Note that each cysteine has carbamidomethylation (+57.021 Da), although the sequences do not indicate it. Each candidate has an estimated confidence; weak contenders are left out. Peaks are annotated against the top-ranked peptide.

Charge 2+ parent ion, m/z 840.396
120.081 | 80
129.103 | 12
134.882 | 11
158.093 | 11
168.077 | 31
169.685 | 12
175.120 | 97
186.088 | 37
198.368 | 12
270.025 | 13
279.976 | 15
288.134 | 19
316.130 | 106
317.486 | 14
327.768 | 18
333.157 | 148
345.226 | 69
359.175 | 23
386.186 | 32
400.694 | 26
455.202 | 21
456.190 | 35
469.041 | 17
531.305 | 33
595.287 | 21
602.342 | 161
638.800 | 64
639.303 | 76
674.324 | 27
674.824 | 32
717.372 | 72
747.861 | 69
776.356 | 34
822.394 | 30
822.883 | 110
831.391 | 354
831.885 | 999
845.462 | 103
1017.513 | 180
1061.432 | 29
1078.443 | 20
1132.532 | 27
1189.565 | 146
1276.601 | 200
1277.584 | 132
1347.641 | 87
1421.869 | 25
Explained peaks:
120.081 F immonium
158.093 a2
168.077 b2-H2O
175.120 y1
186.088 b2
316.130 b3-NH3
333.157 b3
345.226 y3
386.186 b4-H2O
531.305 y4
595.287 y11^2
602.342 y5
638.800 y12^2
639.303 y12^2 M+1
674.324 y13^2
674.824 y13^2 M+1
717.372 y6
747.861 y14^2
776.356 y15^2
831.391 precursor-H2O^2
831.885 precursor-NH3^2
845.462 y7
1017.513 y9
1061.432 b11-NH3
1078.443 b11
1132.532 y10
1189.565 y11
1276.601 y12
1347.641 y13
Possible peptides: {"QGFASGDGDKDAWAVR": "99%"}
Mods: none
Formula: C72H106N22O25
Monoisotopic mass: 1678.7699 Da
Source protein: Aspartate aminotransferase, mitochondrial (GOT2, P00505)
Protein positions: 247-262
Organism: Homo sapiens
Order not fixed by the main ion series: G8-D9, A14-V15

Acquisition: Sample origin: Homo sapiens. Fragmentation used: HCD.